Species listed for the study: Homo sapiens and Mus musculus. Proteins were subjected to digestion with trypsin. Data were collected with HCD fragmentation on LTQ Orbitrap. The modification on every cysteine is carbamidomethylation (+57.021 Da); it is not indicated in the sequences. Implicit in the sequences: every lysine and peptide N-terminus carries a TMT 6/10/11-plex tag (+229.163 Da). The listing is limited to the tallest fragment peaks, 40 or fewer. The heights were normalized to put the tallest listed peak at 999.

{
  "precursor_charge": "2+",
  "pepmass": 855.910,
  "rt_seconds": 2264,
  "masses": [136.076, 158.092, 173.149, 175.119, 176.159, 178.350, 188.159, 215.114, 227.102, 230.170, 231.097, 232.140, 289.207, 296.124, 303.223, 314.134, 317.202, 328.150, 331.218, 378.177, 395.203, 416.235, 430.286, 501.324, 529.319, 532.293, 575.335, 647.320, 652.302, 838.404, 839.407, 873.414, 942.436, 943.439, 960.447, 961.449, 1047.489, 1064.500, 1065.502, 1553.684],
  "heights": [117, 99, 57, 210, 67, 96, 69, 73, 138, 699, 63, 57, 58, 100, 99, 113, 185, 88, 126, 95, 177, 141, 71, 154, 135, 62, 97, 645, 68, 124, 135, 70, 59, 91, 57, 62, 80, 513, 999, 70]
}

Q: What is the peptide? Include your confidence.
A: {"TSGGDPESVAGEYGR": "near certain"}

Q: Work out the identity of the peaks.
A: immonium Y at 136.076; y1-NH3 at 158.092; y1 at 175.119; y2-NH3 at 215.114; PE internal at 227.102; cleaved tag at 230.170; y2 at 232.140; PES-H2O internal at 296.124; a1 at 303.223; PES internal at 314.134; b1 at 331.218; y3-NH3 at 378.177; y3 at 395.203; b4 at 532.293; b5 at 647.320; y6 at 652.302; y8 at 838.404; b7 at 873.414; b8-H2O at 942.436; b8 at 960.447; b8 iso1 at 961.449; y10 at 1064.500

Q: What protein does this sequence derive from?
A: Eukaryotic translation initiation factor 3 subunit L (EIF3L, Q9Y262, Homo sapiens), residues 248 to 262; the same sequence is also encoded elsewhere (other genes: 1).

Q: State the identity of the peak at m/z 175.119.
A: The annotation at m/z 175.119 is y1, which stands for the last residue (R), charge 1+.